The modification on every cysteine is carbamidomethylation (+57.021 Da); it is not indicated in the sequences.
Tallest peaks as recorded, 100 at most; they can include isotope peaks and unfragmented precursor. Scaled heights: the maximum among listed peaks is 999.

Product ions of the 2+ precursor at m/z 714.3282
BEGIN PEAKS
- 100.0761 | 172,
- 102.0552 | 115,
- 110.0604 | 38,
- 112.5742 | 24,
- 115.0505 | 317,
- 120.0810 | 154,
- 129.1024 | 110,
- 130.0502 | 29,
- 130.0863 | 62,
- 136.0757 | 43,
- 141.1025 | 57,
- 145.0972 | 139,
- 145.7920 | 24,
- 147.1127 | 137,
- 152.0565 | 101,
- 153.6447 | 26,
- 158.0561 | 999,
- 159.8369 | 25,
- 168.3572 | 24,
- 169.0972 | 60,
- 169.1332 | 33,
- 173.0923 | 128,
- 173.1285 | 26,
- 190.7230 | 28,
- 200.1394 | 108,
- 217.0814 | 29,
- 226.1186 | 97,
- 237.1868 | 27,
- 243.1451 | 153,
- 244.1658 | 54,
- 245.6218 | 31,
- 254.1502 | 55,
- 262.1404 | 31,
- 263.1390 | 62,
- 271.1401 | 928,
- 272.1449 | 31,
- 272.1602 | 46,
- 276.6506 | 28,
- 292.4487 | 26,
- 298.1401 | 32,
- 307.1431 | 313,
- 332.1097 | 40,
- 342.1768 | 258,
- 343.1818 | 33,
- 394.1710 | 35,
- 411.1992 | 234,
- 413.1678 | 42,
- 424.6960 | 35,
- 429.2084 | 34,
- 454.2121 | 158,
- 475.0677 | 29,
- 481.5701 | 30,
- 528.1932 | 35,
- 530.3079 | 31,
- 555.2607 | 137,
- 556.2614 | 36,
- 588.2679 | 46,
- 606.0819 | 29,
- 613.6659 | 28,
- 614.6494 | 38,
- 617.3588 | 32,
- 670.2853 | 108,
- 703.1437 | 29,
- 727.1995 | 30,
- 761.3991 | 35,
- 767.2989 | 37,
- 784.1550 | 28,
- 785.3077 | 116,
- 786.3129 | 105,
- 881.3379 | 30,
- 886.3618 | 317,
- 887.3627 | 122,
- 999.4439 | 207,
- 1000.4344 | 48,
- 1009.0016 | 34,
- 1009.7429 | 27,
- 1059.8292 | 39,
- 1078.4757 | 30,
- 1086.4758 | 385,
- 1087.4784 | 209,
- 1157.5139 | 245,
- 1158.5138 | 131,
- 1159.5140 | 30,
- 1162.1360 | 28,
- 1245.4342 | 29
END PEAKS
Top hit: [Carbamyl]-NIASITDDTFCK
Estimated probability: 0.99
Chemical formula: C59H94N16O23S | Intensity explained: 69% | From protein: Mimecan (OGN, P20774) | Residues: 245-256 | Protein's organism: Homo sapiens | Measured neutral mass: 1426.642 Da | Residues the ladder does not order: none
Matched peaks:
- immonium F, 120.0810
- y1-H2O, 129.1024
- y1-NH3, 130.0863
- y1, 147.1127
- b1, 158.0561
- int. TD, 217.0814
- a2, 243.1451
- int. IAS-H2O, 254.1502
- b2, 271.1401
- b2 M+1, 272.1449
- int. IAS, 272.1602
- y2, 307.1431
- int. TDD, 332.1097
- b3, 342.1768
- b3 M+1, 343.1818
- b4-H2O, 411.1992
- b4, 429.2084
- y3, 454.2121
- y4, 555.2607
- y4 M+1, 556.2614
- y5, 670.2853
- y6-H2O, 767.2989
- y6, 785.3077
- y6 M+1, 786.3129
- y7, 886.3618
- y7 M+1, 887.3627
- y8, 999.4439
- y9, 1086.4758
- y9 M+1, 1087.4784
- y10, 1157.5139
- y10 M+1, 1158.5138
- y10 M+2, 1159.5140

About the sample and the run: Sample origin: Homo sapiens. Metastatic castration resistant prostate cancer tissues obtained at rapid autopsy were profiled by phosphoproteomics and integrated with mutational and transcriptomic data to infer activated kinases and signaling networks per patient. Patient pathway profiles were compared with prostate cancer cell lines such as 22Rv1. Recorded for this sample: method: Q Exactive. Fragment ions were generated by HCD.